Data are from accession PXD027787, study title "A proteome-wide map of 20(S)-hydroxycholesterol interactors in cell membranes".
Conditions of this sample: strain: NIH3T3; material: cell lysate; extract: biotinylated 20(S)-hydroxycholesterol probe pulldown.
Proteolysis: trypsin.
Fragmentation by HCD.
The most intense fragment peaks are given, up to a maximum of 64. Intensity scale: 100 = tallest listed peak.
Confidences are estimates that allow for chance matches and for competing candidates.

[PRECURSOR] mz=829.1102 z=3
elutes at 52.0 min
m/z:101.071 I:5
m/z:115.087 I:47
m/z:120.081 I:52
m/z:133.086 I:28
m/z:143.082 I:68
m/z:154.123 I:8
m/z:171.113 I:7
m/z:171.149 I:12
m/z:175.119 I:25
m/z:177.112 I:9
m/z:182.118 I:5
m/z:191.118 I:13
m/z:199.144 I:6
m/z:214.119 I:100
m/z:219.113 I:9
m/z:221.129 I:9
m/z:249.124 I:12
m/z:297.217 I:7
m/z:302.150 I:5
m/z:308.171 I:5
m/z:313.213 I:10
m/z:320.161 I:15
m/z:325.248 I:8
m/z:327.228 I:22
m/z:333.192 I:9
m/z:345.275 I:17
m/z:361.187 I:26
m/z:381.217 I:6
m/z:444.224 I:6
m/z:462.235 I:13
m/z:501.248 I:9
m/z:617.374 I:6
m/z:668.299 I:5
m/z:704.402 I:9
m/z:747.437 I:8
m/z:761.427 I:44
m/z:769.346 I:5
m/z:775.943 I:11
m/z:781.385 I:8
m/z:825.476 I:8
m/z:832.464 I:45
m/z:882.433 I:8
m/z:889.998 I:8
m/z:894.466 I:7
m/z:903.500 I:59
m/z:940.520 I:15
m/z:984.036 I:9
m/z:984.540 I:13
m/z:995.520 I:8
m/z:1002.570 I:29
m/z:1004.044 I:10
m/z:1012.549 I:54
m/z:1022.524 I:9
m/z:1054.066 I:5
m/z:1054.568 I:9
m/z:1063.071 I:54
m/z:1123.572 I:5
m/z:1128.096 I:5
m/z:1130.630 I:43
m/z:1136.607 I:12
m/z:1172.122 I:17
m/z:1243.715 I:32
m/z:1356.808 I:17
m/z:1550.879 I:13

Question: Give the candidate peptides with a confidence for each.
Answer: [+43.0058]-VAFTGSTEVGHLIQVAAGSSNLKR (confidence 0.90)

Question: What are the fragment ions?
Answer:
* 101.071 = imm. Q
* 115.087 = a1+
* 120.081 = imm. F
* 143.082 = b1+
* 171.113 = int. VA
* 175.119 = y1+
* 191.118 = int. AF-CO
* 214.119 = b2+
* 219.113 = int. AF
* 221.129 = int. FT-CO
* 249.124 = int. FT
* 302.150 = int. AFT-H2O
* 308.171 = int. GHL
* 320.161 = int. AFT
* 333.192 = a3+
* 361.187 = b3+
* 381.217 = y7++
* 444.224 = b4-H2O+
* 462.235 = b4+
* 501.248 = b5-H2O+
* 617.374 = y5+
* 704.402 = y6+
* 747.437 = y14++
* 761.427 = y7+
* 775.943 = y15++
* 825.476 = y16++
* 832.464 = y8+
* 889.998 = y17++
* 903.500 = y9+
* 940.520 = y18++
* 984.036 = y19++
* 984.540 = y19++ isotope
* 1002.570 = y10+
* 1004.044 = y20-NH3++
* 1012.549 = y20++
* 1054.066 = y21-H2O++
* 1054.568 = y21-NH3++
* 1063.071 = y21++
* 1128.096 = y22-NH3++
* 1130.630 = y11+
* 1136.607 = y22++
* 1172.122 = y23++
* 1243.715 = y12+
* 1356.808 = y13+
* 1550.879 = y15+

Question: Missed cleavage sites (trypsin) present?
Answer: 1 altogether: after K23.

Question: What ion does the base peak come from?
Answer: m/z 214.119 corresponds to b2+, i.e. the first 2 residues (VA), charge 1+.

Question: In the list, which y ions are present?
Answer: y1, y5, y6, y7, y8, y9, y10, y11, y12, y13, y14, y15, y16, y17, y18, y19, y20, y21, y22 and y23.

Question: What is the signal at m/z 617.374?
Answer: The peak at m/z 617.374 is the ion y5+, which here means the last 5 residues (SNLKR), charge 1+.